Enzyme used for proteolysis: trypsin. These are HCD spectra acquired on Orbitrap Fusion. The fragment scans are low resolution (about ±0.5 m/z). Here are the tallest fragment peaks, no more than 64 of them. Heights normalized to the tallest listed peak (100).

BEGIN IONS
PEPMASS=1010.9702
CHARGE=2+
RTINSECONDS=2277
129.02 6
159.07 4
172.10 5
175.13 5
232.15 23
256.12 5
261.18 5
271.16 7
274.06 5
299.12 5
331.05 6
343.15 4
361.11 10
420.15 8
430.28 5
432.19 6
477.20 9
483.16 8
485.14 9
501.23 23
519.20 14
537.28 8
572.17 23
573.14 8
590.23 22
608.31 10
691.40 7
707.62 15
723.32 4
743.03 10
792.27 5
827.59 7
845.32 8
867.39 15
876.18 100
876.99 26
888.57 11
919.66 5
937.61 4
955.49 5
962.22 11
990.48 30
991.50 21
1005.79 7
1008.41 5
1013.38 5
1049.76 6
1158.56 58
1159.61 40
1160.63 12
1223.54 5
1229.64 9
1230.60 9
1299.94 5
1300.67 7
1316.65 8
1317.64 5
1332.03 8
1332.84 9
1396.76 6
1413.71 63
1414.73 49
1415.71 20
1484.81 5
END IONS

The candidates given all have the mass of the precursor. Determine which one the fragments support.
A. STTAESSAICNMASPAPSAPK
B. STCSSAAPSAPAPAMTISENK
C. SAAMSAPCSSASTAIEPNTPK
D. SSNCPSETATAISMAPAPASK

Best fit: B
In terms of matched b and y ions, the counts are 2 for A, 15 for B, 5 for C and 8 for D.

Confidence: 0.99
Annotation:
- 129.02: y1-H2O
- 172.10: b2-NH3
- 261.18: y2
- 274.06: b3-H2O
- 361.11: b4-H2O
- 477.20: y4
- 519.20: b6-H2O
- 537.28: b6
- 590.23: b7-H2O or y5
- 608.31: b7
- 691.40: y6
- 707.62: y14^2
- 743.03: y15^2
- 792.27: b9
- 845.32: b10-H2O
- 990.48: y9
- 991.50: y9+i
- 1013.38: b12-H2O
- 1158.56: y11
- 1159.61: y11+i
- 1229.64: y12
- 1316.65: y13
- 1317.64: y13+i
- 1396.76: y14-NH3
- 1413.71: y14
- 1414.73: y14+i
- 1484.81: y15